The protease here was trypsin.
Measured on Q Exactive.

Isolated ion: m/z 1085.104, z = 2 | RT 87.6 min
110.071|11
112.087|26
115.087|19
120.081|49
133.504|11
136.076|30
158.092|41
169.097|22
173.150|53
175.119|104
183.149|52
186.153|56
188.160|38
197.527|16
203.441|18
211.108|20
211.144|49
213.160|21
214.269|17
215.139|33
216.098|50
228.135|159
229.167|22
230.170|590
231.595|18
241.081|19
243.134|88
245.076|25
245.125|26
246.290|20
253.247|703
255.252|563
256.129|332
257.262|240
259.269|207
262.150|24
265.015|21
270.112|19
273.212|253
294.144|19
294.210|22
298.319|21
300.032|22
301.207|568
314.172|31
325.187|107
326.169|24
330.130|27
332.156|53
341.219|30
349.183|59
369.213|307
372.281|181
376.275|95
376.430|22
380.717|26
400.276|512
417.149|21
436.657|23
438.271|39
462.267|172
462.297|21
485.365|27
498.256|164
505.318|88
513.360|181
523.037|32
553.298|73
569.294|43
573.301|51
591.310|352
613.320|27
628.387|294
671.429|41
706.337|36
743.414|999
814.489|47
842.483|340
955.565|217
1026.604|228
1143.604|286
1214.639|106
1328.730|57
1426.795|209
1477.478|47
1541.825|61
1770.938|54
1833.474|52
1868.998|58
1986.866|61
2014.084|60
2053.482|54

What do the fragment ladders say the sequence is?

The precursor's neutral mass is 2168.193 Da, given m/z 1085.104 and charge 2+.

Beginning at water plus a proton (19.018), read the y ions from the C-terminus:
y1 175.119: +156.101 = R
y2 262.150: +87.031 = S
y3 349.183: +87.033 = S
y4 462.267: +113.084 = L/I
y5 591.310: +129.043 = E
y6 706.337: +115.027 = D
y? 1143.604: +437.267 = an unassigned stretch
y? 1214.639: +71.035 = A
y? 1426.795: +212.156 = a gap that could be L/I + V
y? 1541.825: +115.030 = D
y? 1868.998: +327.173 = an unassigned stretch
MH+ exceeds the last y ion by 300.20, corresponding to A with the terminal +229.16

With a proton (1.007) as the starting point, the b ladder from the N-terminus reads:
b1 301.207: +300.200 = A with the terminal +229.16
b2 400.276: +99.069 = V
b3 513.360: +113.084 = L/I
b4 628.387: +115.027 = D
b5 743.414: +115.027 = D
b6 842.483: +99.069 = V
b7 955.565: +113.082 = L/I
b8 1026.604: +71.039 = A

Partial sequence: [TMT6plex]-AVLDDVLA[437.267]DELSSR. Read L as L or I.

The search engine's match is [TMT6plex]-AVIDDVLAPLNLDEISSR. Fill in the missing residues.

Gap 437.267 -> PLNL (437.264)
The peptide's calculated mass is 2168.189 Da.

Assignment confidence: secure
Assigned peaks:
m/z 112.087: Imm-R-NH3
m/z 158.092: y1-NH3+
m/z 169.097: int AP
m/z 175.119: y1+
m/z 183.149: int PL-CO
m/z 211.144: int PL
m/z 213.160: int VI
m/z 215.139: int EI-CO
m/z 228.135: int LN
m/z 230.170: cleaved tag
m/z 243.134: int EI
m/z 245.076: int DE
m/z 245.125: y2-NH3+
m/z 262.150: y2+
m/z 273.212: a1+
m/z 301.207: b1+
m/z 325.187: int PLN
m/z 330.130: int DDV
m/z 332.156: y3-NH3+
m/z 341.219: int LNL
m/z 349.183: y3+
m/z 372.281: a2+
m/z 400.276: b2+
m/z 438.271: int PLNL
m/z 462.267: y4+
m/z 485.365: a3+
m/z 513.360: b3+
m/z 553.298: int PLNLD
m/z 573.301: y5-H2O+
m/z 591.310: y5+
m/z 628.387: b4+
m/z 706.337: y6+
m/z 743.414: b5+
m/z 814.489: a6+
m/z 842.483: b6+
m/z 955.565: b7+
m/z 1026.604: b8+
m/z 1143.604: y10+
m/z 1214.639: y11+
m/z 1426.795: y13+
m/z 1541.825: y14+
m/z 1868.998: y17+